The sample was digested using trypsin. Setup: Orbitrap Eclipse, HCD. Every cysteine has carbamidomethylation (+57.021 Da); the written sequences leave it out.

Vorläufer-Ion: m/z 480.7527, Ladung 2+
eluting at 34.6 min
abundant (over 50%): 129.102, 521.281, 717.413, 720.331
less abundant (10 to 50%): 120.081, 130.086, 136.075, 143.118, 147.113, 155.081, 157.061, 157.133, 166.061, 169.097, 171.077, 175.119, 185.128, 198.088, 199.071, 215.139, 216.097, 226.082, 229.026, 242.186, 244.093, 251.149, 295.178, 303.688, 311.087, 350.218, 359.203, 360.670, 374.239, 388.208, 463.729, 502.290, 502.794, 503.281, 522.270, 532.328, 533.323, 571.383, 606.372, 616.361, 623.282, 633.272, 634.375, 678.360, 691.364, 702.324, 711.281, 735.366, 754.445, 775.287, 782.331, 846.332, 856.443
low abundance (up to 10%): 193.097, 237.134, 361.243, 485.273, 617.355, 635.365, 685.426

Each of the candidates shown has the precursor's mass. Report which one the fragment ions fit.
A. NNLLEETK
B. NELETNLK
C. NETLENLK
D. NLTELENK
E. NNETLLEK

Best fit: C

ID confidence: very high, 99%
Assigned peaks: 129.102 = y1-H2O; 130.086 = y1-NH3; 147.113 = y1; 216.097 = a2; 226.082 = b2-H2O; 242.186 = y2-H2O; 244.093 = b2; 374.239 = y3; 485.273 = y4-H2O; 503.281 = y4; 616.361 = y5; 717.413 = y6
Likely co-fragmented peptide: LHVGNISPTCTNK (3+), giving 251.149 = b2; 350.218 = b3; 521.281 = b5; 623.282 = y5; 720.331 = y6